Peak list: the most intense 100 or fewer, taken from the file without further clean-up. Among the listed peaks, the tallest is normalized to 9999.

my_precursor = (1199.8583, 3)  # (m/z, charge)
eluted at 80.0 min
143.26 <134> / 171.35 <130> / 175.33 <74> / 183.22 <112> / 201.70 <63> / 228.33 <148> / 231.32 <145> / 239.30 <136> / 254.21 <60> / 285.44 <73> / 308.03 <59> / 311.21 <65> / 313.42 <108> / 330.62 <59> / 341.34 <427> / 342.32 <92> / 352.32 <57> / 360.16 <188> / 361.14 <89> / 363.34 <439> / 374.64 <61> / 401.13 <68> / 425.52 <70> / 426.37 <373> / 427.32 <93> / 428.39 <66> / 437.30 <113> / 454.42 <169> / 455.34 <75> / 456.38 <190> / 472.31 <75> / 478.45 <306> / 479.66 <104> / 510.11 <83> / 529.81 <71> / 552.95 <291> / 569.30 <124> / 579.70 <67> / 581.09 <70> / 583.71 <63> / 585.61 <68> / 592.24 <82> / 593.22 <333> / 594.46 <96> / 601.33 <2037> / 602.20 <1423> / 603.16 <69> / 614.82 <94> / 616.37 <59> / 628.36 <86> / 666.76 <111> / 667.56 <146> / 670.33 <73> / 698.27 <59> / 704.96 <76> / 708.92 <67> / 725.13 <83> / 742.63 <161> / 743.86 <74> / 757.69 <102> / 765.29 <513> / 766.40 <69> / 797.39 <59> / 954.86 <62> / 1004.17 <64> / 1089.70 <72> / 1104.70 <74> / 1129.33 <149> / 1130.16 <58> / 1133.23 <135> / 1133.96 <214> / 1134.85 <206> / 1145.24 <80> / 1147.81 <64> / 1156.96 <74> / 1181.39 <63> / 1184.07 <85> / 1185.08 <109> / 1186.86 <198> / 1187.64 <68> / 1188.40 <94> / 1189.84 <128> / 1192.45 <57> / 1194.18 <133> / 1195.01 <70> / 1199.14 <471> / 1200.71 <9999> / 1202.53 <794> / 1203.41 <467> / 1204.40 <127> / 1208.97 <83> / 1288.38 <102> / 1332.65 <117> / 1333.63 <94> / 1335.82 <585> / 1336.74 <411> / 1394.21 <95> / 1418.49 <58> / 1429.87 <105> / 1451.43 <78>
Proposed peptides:
  LGLGIDEDDPTVDDTSAAVTEEMPPLEGDDDTSR with a sodium ion in place of a proton (+21.982 Da); the site is not settled: 0.40
  something unlisted: 0.60
Precursor neutral mass: 3596.553 Da
Annotated peaks: y1 (175.33), y3 (363.34), y4 (478.45), y5 (593.22), y7 (765.29), y10 (1104.70), y10^2 (552.95), y11^2 (601.33), y12 (1332.65), y22^2 (1186.86), y25^2 (1335.82), b4 (341.34), b5 (454.42), b6 (569.30), b22^2 (1133.96), a2 (143.26), a5 (426.37), y7 isotope (766.40), y12 isotope (1333.63)

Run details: Sample organism: Mus musculus. Conditions of this sample: material: retina; genotype: RhoP23H/WT heterozygous; health: retinitis pigmentosa model (autosomal dominant). The protein sample was treated with trypsin for digestion. Run on Orbitrap Fusion Lumos, fragmented with HCD. Fragment m/z values are accurate only to about 0.5.